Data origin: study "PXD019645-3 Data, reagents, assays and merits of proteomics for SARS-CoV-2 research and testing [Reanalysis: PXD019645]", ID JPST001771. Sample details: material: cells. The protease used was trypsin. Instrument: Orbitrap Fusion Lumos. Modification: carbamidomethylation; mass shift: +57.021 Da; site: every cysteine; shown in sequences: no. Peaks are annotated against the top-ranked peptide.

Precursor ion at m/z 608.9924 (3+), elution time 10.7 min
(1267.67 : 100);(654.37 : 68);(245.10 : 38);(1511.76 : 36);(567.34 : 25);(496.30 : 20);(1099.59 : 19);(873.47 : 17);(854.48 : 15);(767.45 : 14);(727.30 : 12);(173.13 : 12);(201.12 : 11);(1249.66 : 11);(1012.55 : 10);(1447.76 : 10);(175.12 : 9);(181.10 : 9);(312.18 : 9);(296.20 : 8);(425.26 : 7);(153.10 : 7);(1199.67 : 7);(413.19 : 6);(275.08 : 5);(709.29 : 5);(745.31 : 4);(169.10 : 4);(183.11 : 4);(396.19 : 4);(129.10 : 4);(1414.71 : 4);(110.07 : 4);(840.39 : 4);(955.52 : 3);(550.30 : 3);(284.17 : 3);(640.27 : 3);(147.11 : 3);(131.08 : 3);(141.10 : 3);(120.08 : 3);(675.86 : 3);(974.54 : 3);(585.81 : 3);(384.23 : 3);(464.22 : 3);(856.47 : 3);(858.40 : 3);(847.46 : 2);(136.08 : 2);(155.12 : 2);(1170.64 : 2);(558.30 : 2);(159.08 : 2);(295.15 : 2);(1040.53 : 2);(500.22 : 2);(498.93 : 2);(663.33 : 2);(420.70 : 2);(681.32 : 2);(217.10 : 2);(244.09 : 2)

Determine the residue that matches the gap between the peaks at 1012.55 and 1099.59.
The residue mass of serine (S) is 87.03, which matches the gap of 87.04.

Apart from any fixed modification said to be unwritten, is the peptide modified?
Yes, this peptide has oxidation on M5.

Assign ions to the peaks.
| m/z | ion |
|---|---|
| 175.12 | y1+ +R |
| 312.18 | y2+ +H |
| 425.26 | y3+ +I |
| 496.30 | y4+ +A |
| 567.34 | y5+ +A |
| 284.17 | y5++ |
| 654.37 | y6+ +S |
| 767.45 | y7+ +L |
| 384.23 | y7++ |
| 854.48 | y8+ +S |
| 955.52 | y9+ +T |
| 1012.55 | y10+ +G |
| 1099.59 | y11+ +S |
| 550.30 | y11++ |
| 585.81 | y12++ +A |
| 1267.67 | y13+ +P |
| 1414.71 | y14+ +M[Oxidation] |
| 1511.76 | y15+ +P |
| 201.12 | b2+ +LS |
| 558.30 | b5+ +LPM[Oxidation] |
| 295.15 | y2-NH3+ |
| 1249.66 | y13-H2O+ |
| 1447.76 | y15-CH4SO+ |
| 183.11 | b2-H2O+ |
| 296.20 | b3-H2O+ |
| 173.13 | a2+ |
| 131.08 | int. AS-CO |
| 141.10 | int. PA-CO |
| 159.08 | int. AS |
| 169.10 | int. PA |
| 217.10 | int. PM[Oxidation]-CO |
| 245.10 | int. PM[Oxidation] |
| 413.19 | int. PM[Oxidation]PA |
| 500.22 | int. PM[Oxidation]PAS |
| 110.07 | immonium H |

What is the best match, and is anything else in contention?
LSLPM[Oxidation]PASGTSLSAAIHR (confident, 99%)